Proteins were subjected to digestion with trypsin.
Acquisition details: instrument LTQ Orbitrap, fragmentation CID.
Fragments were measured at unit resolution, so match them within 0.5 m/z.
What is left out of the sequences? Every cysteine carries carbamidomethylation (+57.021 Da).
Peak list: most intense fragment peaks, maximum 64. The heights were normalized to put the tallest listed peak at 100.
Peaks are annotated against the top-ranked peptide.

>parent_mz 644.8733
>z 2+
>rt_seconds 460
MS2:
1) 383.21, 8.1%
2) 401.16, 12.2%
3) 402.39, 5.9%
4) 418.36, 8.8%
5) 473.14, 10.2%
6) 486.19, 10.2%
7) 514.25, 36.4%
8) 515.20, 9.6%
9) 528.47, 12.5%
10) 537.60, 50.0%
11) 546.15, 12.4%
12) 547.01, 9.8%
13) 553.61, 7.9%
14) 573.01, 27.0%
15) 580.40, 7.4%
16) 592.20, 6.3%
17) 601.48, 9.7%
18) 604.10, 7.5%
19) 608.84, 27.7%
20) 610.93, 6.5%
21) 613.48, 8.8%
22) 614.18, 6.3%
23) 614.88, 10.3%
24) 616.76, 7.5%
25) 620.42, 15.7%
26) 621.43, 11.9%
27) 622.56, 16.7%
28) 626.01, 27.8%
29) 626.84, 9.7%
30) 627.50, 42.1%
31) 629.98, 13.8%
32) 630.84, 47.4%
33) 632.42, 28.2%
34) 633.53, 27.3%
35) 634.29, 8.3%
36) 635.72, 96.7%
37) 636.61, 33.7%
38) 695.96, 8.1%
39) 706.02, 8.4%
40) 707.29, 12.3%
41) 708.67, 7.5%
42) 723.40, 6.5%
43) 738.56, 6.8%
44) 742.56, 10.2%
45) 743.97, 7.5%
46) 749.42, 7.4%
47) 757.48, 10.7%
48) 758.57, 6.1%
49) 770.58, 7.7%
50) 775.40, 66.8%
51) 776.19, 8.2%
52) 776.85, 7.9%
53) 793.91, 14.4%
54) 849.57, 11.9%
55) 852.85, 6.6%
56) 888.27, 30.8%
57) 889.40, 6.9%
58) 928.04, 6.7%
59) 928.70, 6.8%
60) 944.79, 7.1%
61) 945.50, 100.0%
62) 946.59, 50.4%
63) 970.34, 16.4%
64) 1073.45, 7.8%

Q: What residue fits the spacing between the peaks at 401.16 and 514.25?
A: Between the peaks lies a gap of 113.09, matching leucine or isoleucine (L/I), for which the residue mass is 113.08.

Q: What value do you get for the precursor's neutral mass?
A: It is 1287.732 Da, since (m/z − 1.00728) × 2 gives that value.

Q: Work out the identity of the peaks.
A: 546.15 -> y5, 775.40 -> y7 +KT, 945.50 -> y9 +GI, 1073.45 -> y10 +K, 537.60 -> y10++, 573.01 -> y11++ +A, 601.48 -> y12++ +G, 401.16 -> b5, 514.25 -> b6 +I, 383.21 -> b5-H2O, 635.72 -> parent-H2O++, 515.20 -> b6 13C, 946.59 -> y9 13C

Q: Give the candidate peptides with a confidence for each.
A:
- SGAKGIKTQVSGR [near certain]

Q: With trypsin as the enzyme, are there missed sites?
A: No cut occurred after K4 and K7, so the count is 2.

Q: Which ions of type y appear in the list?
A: y5, y7, y9, y10, y11 and y12.